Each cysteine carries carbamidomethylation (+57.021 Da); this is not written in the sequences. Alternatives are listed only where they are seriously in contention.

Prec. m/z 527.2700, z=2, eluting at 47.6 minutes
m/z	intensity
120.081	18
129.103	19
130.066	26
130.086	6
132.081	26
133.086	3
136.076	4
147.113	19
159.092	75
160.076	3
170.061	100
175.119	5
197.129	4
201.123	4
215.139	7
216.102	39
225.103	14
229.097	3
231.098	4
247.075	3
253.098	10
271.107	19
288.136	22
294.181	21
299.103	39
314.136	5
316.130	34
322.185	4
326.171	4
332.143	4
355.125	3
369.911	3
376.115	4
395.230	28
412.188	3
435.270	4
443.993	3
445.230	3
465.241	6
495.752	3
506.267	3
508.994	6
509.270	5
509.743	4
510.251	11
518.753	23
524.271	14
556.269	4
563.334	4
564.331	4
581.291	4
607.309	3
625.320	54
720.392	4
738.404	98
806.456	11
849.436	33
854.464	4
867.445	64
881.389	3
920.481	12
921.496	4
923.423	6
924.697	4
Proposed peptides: {"WEITETFK": "very high"}
Modified residues: none; Elemental formula: C50H72N10O15; Monoisotopic mass: 1052.5179 Da; Precursor error: +7.2 ppm; Share of listed intensity explained: 57%; Protein match: Testis-specific protein TEX28 (TEX28, O15482); Residues: 292-299; Species: Homo sapiens; Order not shown by the fragments: none
Fragment annotation:
120.081	18	F immonium
129.103	19	y1-H2O
130.066	26	?
130.086	6	y1-NH3
132.081	26	?
133.086	3	?
136.076	4	?
147.113	19	y1
159.092	75	W immonium
160.076	3	?
170.061	100	?
175.119	5	?
197.129	4	internal-IT-H2O
201.123	4	?
215.139	7	internal-IT
216.102	39	?
225.103	14	?
229.097	3	?
231.098	4	internal-TE
247.075	3	?
253.098	10	?
271.107	19	?
288.136	22	a2
294.181	21	y2
299.103	39	?
314.136	5	internal-TET-H2O
316.130	34	b2
322.185	4	?
326.171	4	?
332.143	4	internal-TET
355.125	3	?
369.911	3	?
376.115	4	?
395.230	28	y3
412.188	3	?
435.270	4	?
443.993	3	?
445.230	3	internal-ITET
465.241	6	?
495.752	3	?
506.267	3	y4-H2O
508.994	6	?
509.270	5	?
509.743	4	?
510.251	11	?
518.753	23	precursor-NH3^2+
524.271	14	y4
556.269	4	?
563.334	4	?
564.331	4	?
581.291	4	?
607.309	3	y5-H2O
625.320	54	y5
720.392	4	y6-H2O
738.404	98	y6
806.456	11	?
849.436	33	y7-H2O
854.464	4	?
867.445	64	y7
881.389	3	?
920.481	12	?
921.496	4	?
923.423	6	?
924.697	4	?

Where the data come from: Sample organism: Homo sapiens. Fragmentation technique: HCD.